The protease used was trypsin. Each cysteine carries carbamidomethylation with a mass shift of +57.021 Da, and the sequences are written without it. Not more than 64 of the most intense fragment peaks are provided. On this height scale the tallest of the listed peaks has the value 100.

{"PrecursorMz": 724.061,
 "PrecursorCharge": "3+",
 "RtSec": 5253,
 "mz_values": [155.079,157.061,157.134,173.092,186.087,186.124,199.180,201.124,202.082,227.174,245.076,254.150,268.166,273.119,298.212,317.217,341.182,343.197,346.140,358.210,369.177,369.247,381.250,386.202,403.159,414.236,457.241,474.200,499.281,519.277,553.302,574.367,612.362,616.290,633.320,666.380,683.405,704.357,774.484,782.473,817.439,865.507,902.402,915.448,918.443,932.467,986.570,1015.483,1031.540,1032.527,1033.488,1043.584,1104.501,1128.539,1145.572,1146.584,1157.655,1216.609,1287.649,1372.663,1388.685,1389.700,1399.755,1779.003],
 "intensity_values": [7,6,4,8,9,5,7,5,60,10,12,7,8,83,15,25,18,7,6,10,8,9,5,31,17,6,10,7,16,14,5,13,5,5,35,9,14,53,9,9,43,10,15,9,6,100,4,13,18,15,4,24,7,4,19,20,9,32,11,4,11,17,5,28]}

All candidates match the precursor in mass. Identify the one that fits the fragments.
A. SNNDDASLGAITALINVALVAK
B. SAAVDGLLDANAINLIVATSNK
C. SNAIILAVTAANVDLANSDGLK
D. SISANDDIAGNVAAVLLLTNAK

Choose C, SNAIILAVTAANVDLANSDGLK. Counting the matched b and y ions gives 2 for A, 0 for B, 18 for C and 1 for D.

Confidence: secure
Fragment matches:
- internal-TA-H2O, 155.08
- internal-TA, 173.09
- internal-NA, 186.09
- internal-II-CO, 199.18
- internal-VT, 201.12
- b2, 202.08
- internal-II, 227.17
- b3, 273.12
- internal-AII, 298.21
- y3, 317.22
- internal-AVTA, 343.20
- b4-NH3, 369.18
- b4, 386.20
- y4-H2O, 414.24
- b5, 499.28
- y5, 519.28
- b6, 612.36
- y6-NH3, 616.29
- y6, 633.32
- b7-NH3, 666.38
- b7, 683.41
- y7, 704.36
- b8, 782.47
- y8, 817.44
- b9-H2O, 865.51
- y9-NH3, 915.45
- y9, 932.47
- y10, 1031.54
- y11-NH3, 1128.54
- y11, 1145.57
- y11 M+1, 1146.58
- y12, 1216.61
- y13, 1287.65
- y14, 1388.69
- y14 M+1, 1389.70